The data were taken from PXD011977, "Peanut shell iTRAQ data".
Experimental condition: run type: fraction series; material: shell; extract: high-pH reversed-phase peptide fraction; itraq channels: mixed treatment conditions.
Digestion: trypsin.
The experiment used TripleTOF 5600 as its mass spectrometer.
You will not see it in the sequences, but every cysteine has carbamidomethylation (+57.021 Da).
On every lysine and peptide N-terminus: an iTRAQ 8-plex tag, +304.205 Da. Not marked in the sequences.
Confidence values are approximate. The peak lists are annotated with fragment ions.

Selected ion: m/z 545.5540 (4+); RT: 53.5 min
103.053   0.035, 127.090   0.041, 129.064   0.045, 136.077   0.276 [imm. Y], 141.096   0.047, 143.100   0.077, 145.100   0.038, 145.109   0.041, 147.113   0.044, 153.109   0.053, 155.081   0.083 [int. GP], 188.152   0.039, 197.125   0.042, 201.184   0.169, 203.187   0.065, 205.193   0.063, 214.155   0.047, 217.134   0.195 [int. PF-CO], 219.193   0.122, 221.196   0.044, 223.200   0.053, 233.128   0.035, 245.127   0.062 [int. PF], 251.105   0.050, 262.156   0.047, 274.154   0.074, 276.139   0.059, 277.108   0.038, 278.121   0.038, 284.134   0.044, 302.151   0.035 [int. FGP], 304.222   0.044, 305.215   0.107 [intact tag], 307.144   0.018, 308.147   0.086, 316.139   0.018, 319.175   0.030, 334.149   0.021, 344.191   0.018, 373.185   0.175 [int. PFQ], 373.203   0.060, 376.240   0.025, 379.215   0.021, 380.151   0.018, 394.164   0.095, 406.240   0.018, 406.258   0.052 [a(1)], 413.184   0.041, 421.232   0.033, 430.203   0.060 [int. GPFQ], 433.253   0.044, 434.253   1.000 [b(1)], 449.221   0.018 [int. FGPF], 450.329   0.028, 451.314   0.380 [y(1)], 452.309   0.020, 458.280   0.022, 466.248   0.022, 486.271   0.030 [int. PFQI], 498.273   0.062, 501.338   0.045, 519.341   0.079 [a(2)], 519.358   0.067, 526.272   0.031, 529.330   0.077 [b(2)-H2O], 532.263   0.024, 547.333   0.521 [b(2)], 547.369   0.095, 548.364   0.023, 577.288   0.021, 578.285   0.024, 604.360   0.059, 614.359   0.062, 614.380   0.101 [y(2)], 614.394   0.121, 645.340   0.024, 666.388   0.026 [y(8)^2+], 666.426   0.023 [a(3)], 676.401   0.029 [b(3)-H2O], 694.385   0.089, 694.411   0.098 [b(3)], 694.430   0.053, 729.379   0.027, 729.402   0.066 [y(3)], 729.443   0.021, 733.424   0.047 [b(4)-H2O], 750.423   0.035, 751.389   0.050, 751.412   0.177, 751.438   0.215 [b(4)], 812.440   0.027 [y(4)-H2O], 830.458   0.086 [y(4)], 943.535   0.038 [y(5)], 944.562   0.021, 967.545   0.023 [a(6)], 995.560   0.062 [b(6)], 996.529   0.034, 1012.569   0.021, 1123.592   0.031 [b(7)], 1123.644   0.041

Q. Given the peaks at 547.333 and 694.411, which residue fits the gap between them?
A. Subtraction gives 147.078, which matches the residue mass of phenylalanine (F) (147.068).

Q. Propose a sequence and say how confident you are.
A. EIFGPFQIITDYK
Conf.: 99%
Competing matches: none found

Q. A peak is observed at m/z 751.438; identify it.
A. Ion b(4) is the peak at m/z 751.438: the first 4 residues (EIFG), charge 1+.

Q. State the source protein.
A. Aldehyde dehydrogenase domain-containing protein (Ahy_B01g056972, A0A445B037), residues 437 to 449; the same sequence is also encoded elsewhere (other genes: 1).